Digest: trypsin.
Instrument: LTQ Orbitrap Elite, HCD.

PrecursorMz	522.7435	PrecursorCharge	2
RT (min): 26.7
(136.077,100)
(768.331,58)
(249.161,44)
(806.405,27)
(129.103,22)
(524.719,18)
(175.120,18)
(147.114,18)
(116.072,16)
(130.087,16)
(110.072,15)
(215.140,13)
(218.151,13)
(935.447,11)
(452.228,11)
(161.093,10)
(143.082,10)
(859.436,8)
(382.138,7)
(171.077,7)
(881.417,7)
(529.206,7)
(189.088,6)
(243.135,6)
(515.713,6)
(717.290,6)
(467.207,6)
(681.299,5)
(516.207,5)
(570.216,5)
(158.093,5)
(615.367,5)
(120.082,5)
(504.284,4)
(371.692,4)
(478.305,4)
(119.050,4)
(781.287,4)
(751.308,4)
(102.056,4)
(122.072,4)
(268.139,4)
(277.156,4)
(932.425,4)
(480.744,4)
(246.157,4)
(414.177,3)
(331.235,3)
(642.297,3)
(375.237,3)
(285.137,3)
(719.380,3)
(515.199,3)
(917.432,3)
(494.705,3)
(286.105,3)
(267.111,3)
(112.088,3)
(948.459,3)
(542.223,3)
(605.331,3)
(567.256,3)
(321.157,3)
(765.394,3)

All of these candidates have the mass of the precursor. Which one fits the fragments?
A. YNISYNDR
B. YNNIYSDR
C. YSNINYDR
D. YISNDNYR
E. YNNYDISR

D, namely YISNDNYR. Matching the b and y ions to the spectrum gives 3 for A, 2 for B, 3 for C, 7 for D and 3 for E.

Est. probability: 99%
Fragment annotation: 112.088 = imm(R-NH3) | 136.077 = imm(Y) | 158.093 = y(1)-NH3 | 175.120 = y(1) | 249.161 = a(2) | 277.156 = b(2) | 321.157 = y(2)-NH3 | 452.228 = y(3) | 567.256 = y(4) | 681.299 = y(5) | 751.308 = y(6)-NH3 | 768.331 = y(6) | 881.417 = y(7)